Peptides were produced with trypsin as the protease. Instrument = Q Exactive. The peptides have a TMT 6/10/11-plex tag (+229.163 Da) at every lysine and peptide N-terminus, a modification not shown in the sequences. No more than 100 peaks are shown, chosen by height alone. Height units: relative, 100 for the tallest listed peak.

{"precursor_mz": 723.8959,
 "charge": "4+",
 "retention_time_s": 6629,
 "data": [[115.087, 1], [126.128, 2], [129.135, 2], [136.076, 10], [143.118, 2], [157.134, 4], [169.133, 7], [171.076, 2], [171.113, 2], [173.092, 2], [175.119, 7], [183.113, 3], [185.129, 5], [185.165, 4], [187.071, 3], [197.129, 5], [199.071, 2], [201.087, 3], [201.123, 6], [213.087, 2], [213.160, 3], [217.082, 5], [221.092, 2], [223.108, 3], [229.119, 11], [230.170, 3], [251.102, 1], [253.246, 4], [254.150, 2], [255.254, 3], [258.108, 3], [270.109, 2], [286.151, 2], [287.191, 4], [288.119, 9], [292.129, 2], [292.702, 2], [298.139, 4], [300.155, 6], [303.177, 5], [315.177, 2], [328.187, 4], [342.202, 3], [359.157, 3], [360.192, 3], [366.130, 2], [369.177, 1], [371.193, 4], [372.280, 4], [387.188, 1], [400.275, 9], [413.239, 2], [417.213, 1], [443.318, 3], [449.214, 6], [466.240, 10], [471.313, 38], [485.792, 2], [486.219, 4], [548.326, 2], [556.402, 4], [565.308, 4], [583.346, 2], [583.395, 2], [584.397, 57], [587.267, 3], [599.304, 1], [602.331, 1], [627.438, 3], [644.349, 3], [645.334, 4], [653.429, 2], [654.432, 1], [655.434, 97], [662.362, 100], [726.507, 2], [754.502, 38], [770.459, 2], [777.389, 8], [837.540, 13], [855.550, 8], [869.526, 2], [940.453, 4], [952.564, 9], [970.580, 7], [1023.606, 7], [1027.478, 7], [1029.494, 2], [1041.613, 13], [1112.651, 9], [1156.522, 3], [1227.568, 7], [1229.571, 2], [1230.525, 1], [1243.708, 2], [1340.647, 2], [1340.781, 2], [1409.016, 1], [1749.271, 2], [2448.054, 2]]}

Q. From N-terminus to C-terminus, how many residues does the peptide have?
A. The peptide is 26 residues long.

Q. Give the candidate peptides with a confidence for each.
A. GIALAVTDAALDLVLAESYDPVYGAR
Match probability: 0.99
Lower-ranked matches: -

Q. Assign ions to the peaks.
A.
ion	m/z
reporter	126.128
reporter	129.135
imm Y	136.076
int(AV-CO)	143.118
int(IA-CO)	157.134
int(PV-CO)	169.133
int(AV)	171.113
int(AE-CO)	173.092
y1	175.119
int(VT-H2O)	183.113
int(IA)	185.129
int(LV-CO)	185.165
int(DA)	187.071
int(PV)	197.129
int(TD-H2O)	199.071
int(AE)	201.087
int(VT)	201.123
int(DP)	213.087
int(LV)	213.160
int(TD)	217.082
int(YG)	221.092
int(SY-CO)	223.108
int(LD)	229.119
whole tag	230.170
int(SY)	251.102
int(DAA)	258.108
int(TDA-H2O)	270.109
y3-NH3	286.151
b1	287.191
int(TDA)	288.119
int(YGA)	292.129
int(ALD)	300.155
y3	303.177
int(DLV)	328.187
int(LDL)	342.202
int(TDAA)	359.157
int(PVY)	360.192
int(SYD)	366.130
int(DAAL)	371.193
a2	372.280
int(AVTD)	387.188
b2	400.275
int(ALDL)	413.239
int(PVYG)	417.213
a3	443.318
y4-NH3	449.214
y4	466.240
b3	471.313
a4	556.402
y5	565.308
b4	584.397
a5	627.438
y6-NH3	645.334
b5	655.434
y6	662.362
a6	726.507
b6	754.502
y7	777.389
b7-H2O	837.540
b7	855.550
y8	940.453
b8-H2O	952.564
b8	970.580
b9-H2O	1023.606
y9	1027.478
b9	1041.613
b10	1112.651
y10	1156.522
y11	1227.568
y12	1340.647

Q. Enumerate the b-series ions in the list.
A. b1, b2, b3, b4, b5, b6, b7, b8, b9 and b10.

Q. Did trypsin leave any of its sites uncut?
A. Missed cleavages: none.

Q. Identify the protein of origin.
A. Chaperone protein ClpB1 (KIW84_041651, A0A9D4XAN9, Pisum sativum), residues 795 to 820.

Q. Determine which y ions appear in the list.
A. y1, y3, y4, y5, y6, y7, y8, y9, y10, y11 and y12.